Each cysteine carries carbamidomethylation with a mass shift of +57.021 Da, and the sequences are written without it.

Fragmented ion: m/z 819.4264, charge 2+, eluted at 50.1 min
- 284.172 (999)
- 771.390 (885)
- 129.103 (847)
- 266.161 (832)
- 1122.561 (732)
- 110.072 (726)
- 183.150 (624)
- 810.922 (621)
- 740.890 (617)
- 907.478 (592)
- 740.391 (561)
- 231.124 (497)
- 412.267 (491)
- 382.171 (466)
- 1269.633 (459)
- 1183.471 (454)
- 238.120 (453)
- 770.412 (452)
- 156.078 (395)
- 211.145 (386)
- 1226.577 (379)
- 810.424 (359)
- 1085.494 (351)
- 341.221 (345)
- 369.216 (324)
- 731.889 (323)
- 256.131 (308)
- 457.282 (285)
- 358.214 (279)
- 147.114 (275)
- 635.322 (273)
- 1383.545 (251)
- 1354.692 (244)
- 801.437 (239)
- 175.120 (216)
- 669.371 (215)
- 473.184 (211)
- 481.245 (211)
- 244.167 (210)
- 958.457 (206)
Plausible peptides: {"ASPLFSQHTAADKHK": 0.99}
Modified residues: none
Elemental formula: C72H112N22O22
Calculated monoisotopic mass: 1636.8322 Da
Precursor error: +3.7 ppm
Neutral mass: 1636.838 Da
Peak labels:
- 284.172 (999) y2
- 771.390 (885) n/a
- 129.103 (847) y1-H2O
- 266.161 (832) y2-H2O
- 1122.561 (732) y10
- 110.072 (726) imm H
- 183.150 (624) int PL-CO
- 810.922 (621) precursor-NH3 2+
- 740.890 (617) y13 2+ iso1
- 907.478 (592) y8
- 740.391 (561) y13 2+
- 231.124 (497) n/a
- 412.267 (491) y3
- 382.171 (466) n/a
- 1269.633 (459) y11
- 1183.471 (454) n/a
- 238.120 (453) b3-H2O
- 770.412 (452) y7
- 156.078 (395) n/a
- 211.145 (386) int PL
- 1226.577 (379) b12
- 810.424 (359) precursor-H2O 2+
- 1085.494 (351) n/a
- 341.221 (345) a4
- 369.216 (324) b4
- 731.889 (323) y13-NH3 2+
- 256.131 (308) b3
- 457.282 (285) n/a
- 358.214 (279) int PLF
- 147.114 (275) y1
- 635.322 (273) y11 2+
- 1383.545 (251) n/a
- 1354.692 (244) b13
- 801.437 (239) n/a
- 175.120 (216) n/a
- 669.371 (215) y6
- 473.184 (211) n/a
- 481.245 (211) n/a
- 244.167 (210) n/a
- 958.457 (206) n/a

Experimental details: Organism of origin: Homo sapiens. Recorded for this sample: material: cell line; strain: PEO1. Digestion protease: trypsin. Peptides were fragmented with HCD.